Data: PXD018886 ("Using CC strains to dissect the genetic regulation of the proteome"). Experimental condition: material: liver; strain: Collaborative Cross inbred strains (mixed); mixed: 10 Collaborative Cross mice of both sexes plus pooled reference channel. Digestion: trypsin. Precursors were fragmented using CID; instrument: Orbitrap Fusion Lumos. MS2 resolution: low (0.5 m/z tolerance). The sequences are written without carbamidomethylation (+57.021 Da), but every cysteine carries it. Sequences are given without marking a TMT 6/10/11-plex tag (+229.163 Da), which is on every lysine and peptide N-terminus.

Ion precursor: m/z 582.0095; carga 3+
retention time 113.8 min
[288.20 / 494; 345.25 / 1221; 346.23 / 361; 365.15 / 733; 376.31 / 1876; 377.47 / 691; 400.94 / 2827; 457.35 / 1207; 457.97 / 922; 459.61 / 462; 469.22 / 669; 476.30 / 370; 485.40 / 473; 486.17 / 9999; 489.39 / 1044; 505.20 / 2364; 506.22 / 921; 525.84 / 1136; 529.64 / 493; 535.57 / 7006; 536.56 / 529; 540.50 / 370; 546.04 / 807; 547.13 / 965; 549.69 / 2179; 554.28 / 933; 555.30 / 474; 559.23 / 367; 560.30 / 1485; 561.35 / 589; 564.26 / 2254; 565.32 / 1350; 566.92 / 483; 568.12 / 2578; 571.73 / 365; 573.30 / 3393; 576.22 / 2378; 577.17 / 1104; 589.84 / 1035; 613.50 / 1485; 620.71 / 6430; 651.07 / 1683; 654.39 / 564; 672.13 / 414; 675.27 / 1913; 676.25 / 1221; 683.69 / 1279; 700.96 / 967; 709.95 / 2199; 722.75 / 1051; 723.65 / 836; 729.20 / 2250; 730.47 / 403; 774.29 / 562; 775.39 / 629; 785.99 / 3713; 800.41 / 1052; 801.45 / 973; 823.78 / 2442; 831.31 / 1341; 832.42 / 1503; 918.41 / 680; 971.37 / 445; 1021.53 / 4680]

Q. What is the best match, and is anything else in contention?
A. VFPGVALGVVACGLR (0.99)

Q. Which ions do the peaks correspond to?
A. 288.20 [y2]; 345.25 [y3]; 505.20 [y4]; 576.22 [y5]; 675.27 [y6]; 774.29 [y7]; 831.31 [y8]; 476.30 [b2]; 573.30 [b3]; 800.41 [b6]; 457.35 [b7^2+]; 486.17 [b8^2+]; 535.57 [b9^2+]; 620.71 [b11^2+]; 559.23 [y5-NH3]; 506.22 [y4 iso1]; 577.17 [y5 iso1]

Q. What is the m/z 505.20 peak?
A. m/z 505.20, ion y4, the last 4 residues (CGLR), charge 1+.

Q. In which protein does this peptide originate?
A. NADP-dependent malic enzyme (Me1, P06801), residues 457 to 471.

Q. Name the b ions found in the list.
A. b2, b3, b6, b7, b8, b9 and b11.

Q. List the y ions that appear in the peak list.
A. y2, y3, y4, y5, y6, y7 and y8.